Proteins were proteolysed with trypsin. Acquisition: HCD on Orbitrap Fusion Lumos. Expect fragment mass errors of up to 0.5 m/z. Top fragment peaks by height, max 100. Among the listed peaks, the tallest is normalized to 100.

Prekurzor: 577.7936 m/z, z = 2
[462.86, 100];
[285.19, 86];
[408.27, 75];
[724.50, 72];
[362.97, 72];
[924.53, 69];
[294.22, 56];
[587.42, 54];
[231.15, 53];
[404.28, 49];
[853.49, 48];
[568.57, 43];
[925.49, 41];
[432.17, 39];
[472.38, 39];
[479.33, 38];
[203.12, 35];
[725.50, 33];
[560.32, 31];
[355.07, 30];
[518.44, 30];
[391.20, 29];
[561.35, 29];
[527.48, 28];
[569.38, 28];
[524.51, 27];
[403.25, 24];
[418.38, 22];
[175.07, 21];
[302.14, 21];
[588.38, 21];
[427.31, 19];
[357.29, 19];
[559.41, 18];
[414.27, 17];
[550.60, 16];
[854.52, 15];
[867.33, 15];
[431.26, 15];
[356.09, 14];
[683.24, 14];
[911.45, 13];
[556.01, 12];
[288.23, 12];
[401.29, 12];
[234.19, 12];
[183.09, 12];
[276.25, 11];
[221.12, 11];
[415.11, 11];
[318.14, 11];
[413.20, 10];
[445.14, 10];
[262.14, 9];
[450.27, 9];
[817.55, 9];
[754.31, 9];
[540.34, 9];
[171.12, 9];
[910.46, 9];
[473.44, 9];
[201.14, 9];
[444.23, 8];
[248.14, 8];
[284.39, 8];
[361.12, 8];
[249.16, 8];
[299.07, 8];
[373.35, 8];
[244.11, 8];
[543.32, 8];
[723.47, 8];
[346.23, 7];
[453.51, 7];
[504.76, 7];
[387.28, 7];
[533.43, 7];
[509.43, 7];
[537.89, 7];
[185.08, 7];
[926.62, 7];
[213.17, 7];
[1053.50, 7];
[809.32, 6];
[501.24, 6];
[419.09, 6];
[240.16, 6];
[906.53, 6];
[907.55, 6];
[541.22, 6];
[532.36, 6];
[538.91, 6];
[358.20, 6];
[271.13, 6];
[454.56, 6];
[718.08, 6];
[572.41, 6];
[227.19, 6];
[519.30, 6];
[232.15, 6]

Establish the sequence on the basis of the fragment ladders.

Precursor (2+) at m/z 577.7936: neutral mass 1153.573 Da.

From a start of water plus a proton (19.018), the y ions read from the C-terminal end:
y1 175.07: +156.05 = R
y2 288.23: +113.16 = L/I
y3 401.29: +113.06 = L/I
y4 472.38: +71.09 = A
y5 587.42: +115.04 = D
y6 724.50: +137.08 = H
y7 853.49: +128.99 = E
y8 924.53: +71.04 = A
y9 1053.50: +128.97 = E
The whole peptide (MH+) lies 101.08 above the last y ion, matching T

b series, read from the N-terminus, beginning at a proton (1.007):
b2 231.15: +230.14 = a gap that could be D + D, or E + T, or M + V
b3 302.14: +70.99 = A
b4 431.26: +129.12 = E
b6 683.24: +251.98 = a gap that could be D + H
b7 754.31: +71.07 = A
b8 867.33: +113.02 = L/I
Last b ion to MH+ minus water: 269.24 = a gap that could be L/I + R

We match the spectrum to TEAEHDAIIR, calculated mass 1153.573 Da. These steps cannot tell L from I.

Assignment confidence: near certain, 99%
Assigned peaks:
y1: 175.07
y2: 288.23
y3: 401.29
y4: 472.38
y5: 587.42
y5 2+: 294.22
y6: 724.50
y6 2+: 362.97
y7: 853.49
y7 2+: 427.31
y8: 924.53
y8 2+: 462.86
y9: 1053.50
y9 2+: 527.48
b2: 231.15
b3: 302.14
b4: 431.26
b6: 683.24
b7: 754.31
b8: 867.33
y2-NH3: 271.13
y8-H2O: 906.53
b2-H2O: 213.17
b4-H2O: 413.20
a2: 203.12
a4: 403.25
p-H2O 2+: 568.57
y4 M+1: 473.44
y5 M+1: 588.38
y6 M+1: 725.50
y7 M+1: 854.52
y8 M+1: 925.49